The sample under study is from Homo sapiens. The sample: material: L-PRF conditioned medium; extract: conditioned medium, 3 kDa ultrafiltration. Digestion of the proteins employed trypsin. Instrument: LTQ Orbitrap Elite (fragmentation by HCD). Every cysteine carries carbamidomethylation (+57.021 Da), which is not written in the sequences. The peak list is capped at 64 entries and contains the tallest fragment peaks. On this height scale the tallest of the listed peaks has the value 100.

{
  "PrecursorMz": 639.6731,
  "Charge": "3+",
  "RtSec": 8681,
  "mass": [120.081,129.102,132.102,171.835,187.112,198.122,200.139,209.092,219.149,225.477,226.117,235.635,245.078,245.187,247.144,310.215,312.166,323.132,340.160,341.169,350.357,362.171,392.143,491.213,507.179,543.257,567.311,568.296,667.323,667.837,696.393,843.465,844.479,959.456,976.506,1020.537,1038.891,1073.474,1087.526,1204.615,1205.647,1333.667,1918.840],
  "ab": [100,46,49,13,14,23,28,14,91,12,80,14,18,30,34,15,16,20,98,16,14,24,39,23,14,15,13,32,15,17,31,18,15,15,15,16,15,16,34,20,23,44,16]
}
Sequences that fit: {"VFDEFKPLVEEPQNLI": "very strong"}
Chemical formula: C90H137N19O27
Precursor error: +2.3 ppm
Share of listed intensity explained: 50%
Protein: Albumin (ALB, P02768)
Residues: 397-412
Measured neutral mass: 1915.997 Da
Specificity: one end was not made by the enzyme
Stretches of unproven order: V1-F2, F5-L8, V9-E10, P12-N14
Assigned peaks:
120.081  immonium F
340.160  int(PQN)
219.149  a2
132.102  y1
1333.667  b11
392.143  int(FDE)
247.144  b2
568.296  int(PLVEE)
245.187  y2
362.171  b3
491.213  b4
1204.615  b10
976.506  b8
567.311  y5-17